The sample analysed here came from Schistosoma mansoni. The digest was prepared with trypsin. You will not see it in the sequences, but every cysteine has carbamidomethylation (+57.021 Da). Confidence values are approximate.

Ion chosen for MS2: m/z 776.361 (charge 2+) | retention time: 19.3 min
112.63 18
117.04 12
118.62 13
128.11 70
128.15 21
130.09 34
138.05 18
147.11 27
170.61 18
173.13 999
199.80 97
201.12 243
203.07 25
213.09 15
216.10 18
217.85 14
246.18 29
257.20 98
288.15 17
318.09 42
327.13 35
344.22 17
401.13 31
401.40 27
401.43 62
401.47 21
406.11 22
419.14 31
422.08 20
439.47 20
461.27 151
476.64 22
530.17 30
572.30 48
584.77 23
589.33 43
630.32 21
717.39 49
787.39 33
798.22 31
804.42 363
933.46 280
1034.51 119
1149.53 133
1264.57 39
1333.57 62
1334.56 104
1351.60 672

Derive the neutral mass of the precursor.
Applying (m/z − 1.00728) × 2 yields 1550.707 Da.

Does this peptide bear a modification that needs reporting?
No, nothing to report.

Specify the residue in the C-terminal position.
Lysine (K).

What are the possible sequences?
TVSDDTESQQSQVK
Confidence: near certain, 99%

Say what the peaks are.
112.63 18 unassigned
117.04 12 unassigned
118.62 13 unassigned
128.11 70 unassigned
128.15 21 unassigned
130.09 34 y1-NH3
138.05 18 unassigned
147.11 27 y1
170.61 18 unassigned
173.13 999 a2
199.80 97 unassigned
201.12 243 b2
203.07 25 int(SD)
213.09 15 unassigned
216.10 18 int(SQ)
217.85 14 unassigned
246.18 29 y2
257.20 98 unassigned
288.15 17 b3
318.09 42 int(SDD)
327.13 35 unassigned
344.22 17 unassigned
401.13 31 unassigned
401.40 27 unassigned
401.43 62 unassigned
401.47 21 unassigned
406.11 22 unassigned
419.14 31 int(SDDT)
422.08 20 unassigned
439.47 20 unassigned
461.27 151 y4
476.64 22 unassigned
530.17 30 unassigned
572.30 48 y5-NH3
584.77 23 unassigned
589.33 43 y5
630.32 21 unassigned
717.39 49 y6
787.39 33 y7-NH3
798.22 31 unassigned
804.42 363 y7
933.46 280 y8
1034.51 119 y9
1149.53 133 y10
1264.57 39 y11
1333.57 62 unassigned
1334.56 104 y12-NH3
1351.60 672 y12

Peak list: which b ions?
b2 and b3.

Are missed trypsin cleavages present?
The peptide contains none.

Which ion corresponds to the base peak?
At m/z 173.13 the ion is a2, which denotes the first 2 residues (TV), charge 1+, minus CO.